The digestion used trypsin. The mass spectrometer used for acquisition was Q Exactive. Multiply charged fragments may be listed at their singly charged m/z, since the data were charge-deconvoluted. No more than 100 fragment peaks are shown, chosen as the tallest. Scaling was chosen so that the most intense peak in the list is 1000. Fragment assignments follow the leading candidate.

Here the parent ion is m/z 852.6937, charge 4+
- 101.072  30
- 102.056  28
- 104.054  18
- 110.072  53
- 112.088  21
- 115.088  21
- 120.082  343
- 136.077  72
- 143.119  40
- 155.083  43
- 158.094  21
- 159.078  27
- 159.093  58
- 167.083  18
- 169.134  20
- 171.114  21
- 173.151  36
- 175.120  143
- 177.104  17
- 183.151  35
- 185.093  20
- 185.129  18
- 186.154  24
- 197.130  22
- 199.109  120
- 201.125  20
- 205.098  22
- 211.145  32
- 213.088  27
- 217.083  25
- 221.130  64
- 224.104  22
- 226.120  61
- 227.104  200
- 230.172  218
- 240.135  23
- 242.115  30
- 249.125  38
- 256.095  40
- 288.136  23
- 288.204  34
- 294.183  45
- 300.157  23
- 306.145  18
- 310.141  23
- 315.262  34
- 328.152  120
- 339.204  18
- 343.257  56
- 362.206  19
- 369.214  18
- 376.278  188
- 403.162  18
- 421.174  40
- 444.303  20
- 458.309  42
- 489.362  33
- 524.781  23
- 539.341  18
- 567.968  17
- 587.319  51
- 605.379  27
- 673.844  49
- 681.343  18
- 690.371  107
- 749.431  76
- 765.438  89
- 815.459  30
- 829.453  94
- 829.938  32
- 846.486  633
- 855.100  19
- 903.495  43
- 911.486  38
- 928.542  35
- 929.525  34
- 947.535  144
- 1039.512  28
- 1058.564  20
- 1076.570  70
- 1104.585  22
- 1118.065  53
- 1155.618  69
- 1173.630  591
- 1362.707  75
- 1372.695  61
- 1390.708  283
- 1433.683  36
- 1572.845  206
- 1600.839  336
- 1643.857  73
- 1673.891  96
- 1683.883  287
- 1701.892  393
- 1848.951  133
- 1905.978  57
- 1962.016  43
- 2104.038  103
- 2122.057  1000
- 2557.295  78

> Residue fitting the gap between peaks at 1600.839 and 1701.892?
Gap: 101.053 | Match: threonine (T) | Residue mass: 101.048

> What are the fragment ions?
y1+ +R = 175.120; y2+ +L = 288.204; y4+ +GI = 458.309; y5+ +F = 605.379; y7+ +GS = 749.431; y8+ +P = 846.486; y9+ +T = 947.535; y10+ +E = 1076.570; y11+ +P = 1173.630; y11++ = 587.319; b1+ +[+229.1629]-L = 343.257; b2+ +T = 444.303; b4+ +MD = 690.371; b7++ +MAR = 524.781; b11+ = 1390.708; b13+ +PL = 1600.839; b14+ +T = 1701.892; b15+ +F = 1848.951; b16+ +G = 1905.978; b18+ +TD = 2122.057; b19++ +L = 1118.065; y1-NH3+ = 158.094; y8-NH3+ = 829.453; y9-H2O+ = 929.525; y10-H2O+ = 1058.564; y11-H2O+ = 1155.618; b11-H2O+ = 1372.695; b14-H2O+ = 1683.883; b18-H2O+ = 2104.038; a1+ = 315.262; a11+ = 1362.707; a13+ = 1572.845; a14+ = 1673.891; internal GI-CO = 143.119; internal PG = 155.083; internal GT = 159.078; internal GI = 171.114; internal FG-CO = 177.104; internal PL-CO = 183.151; internal TP = 199.109; internal FG = 205.098; internal PL = 211.145; internal TD = 217.083; internal TF-CO = 221.130; internal PGS-H2O = 224.104; internal PE = 227.104; internal PGS = 242.115; internal TF = 249.125; internal TFG-H2O = 288.136; internal TFG = 306.145; internal PET-H2O = 310.141; internal PET = 328.152; internal LTF = 362.206; internal FGTD = 421.174; imm. E = 102.056; imm. M = 104.054; imm. R-NH3 = 112.088; imm. F = 120.082; whole tag = 230.172

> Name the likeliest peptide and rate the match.
[+229.1629]-LTMDMARPGSTPLTFGTDLPETPGSFGILR [99%]

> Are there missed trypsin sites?
Missed cleavages: none.